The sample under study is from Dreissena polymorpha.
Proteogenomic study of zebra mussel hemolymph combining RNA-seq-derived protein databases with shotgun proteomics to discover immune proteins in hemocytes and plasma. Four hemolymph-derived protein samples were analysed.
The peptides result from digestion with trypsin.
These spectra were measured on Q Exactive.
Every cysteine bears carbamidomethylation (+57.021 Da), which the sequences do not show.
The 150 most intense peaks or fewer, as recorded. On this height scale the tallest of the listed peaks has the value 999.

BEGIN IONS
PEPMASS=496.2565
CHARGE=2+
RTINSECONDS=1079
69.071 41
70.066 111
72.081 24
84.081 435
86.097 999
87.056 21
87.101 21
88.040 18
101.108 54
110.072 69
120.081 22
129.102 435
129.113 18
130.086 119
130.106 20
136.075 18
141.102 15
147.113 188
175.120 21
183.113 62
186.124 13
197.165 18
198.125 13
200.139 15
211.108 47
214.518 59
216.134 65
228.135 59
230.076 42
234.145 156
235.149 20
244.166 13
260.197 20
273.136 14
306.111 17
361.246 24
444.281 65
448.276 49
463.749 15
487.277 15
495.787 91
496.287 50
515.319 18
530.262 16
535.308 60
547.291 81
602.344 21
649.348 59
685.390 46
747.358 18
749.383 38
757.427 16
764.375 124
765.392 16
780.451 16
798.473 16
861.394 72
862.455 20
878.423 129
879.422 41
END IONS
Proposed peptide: INDNSSTLK
Match confidence: 99%
Modified residues: none
Calculated mass: 990.4982 Da
Matched intensity: 70%
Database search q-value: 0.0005
Protein: Succinate dehydrogenase [ubiquinone] iron-sulfur subunit, mitochondrial (DPMN_124049, A0A9D4JRV0)
Protein's organism: Dreissena polymorpha
Order not fixed by the main ion series: none
Assignments:
immonium K-NH3	84.08
immonium L/I	86.10
immonium N	87.06
immonium L/I isotope	87.10
immonium D	88.04
immonium K	101.11
y1-H2O	129.10
y1-NH3	130.09
y1-H2O isotope	130.11
y1	147.11
a2	200.14
b2-NH3	211.11
b2	228.14
int ND	230.08
y2	260.20
y3	361.25
y4	448.28
y5	535.31
y6	649.35
y7-NH3	747.36
y7	764.38
y8-NH3	861.39
y8	878.42
y8 isotope	879.42
Probable second peptide in the scan: KLM[+15.9949]SAPLSK (2+, m/z 495.79): y2 234.15, y4 444.28, y5 515.32, b5 547.29, y7 749.38, b7 757.43